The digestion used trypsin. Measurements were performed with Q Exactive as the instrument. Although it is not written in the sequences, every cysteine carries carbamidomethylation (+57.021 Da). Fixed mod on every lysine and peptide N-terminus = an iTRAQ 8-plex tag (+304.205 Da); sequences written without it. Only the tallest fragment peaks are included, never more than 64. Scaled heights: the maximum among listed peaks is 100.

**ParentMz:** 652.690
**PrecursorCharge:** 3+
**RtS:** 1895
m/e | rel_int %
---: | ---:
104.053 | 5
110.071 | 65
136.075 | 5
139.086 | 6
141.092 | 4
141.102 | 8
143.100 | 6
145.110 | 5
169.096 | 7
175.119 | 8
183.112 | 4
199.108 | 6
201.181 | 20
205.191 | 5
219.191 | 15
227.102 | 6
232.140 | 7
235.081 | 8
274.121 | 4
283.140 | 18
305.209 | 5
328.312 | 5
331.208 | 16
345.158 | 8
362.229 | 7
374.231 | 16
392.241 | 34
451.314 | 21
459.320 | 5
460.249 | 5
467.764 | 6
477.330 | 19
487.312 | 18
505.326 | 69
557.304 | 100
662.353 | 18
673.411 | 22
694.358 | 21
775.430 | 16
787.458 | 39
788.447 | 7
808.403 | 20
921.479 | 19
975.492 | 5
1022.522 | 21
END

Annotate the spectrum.
110.071 -> imm. H; 141.102 -> PA-CO internal; 169.096 -> PA internal; 175.119 -> y_1; 199.108 -> PE-CO internal; 227.102 -> PE internal; 232.140 -> y_2; 283.140 -> PAN internal; 305.209 -> whole tag; 331.208 -> y_3; 392.241 -> b_1; 460.249 -> y_4; 477.330 -> a_2; 487.312 -> b_2-H2O; 505.326 -> b_2; 557.304 -> y_5; 673.411 -> b_4; 694.358 -> y_6; 787.458 -> b_5; 808.403 -> y_7; 921.479 -> y_8; 1022.522 -> y_9

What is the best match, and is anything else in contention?
  SLPANFTLNHPEVGR (99%)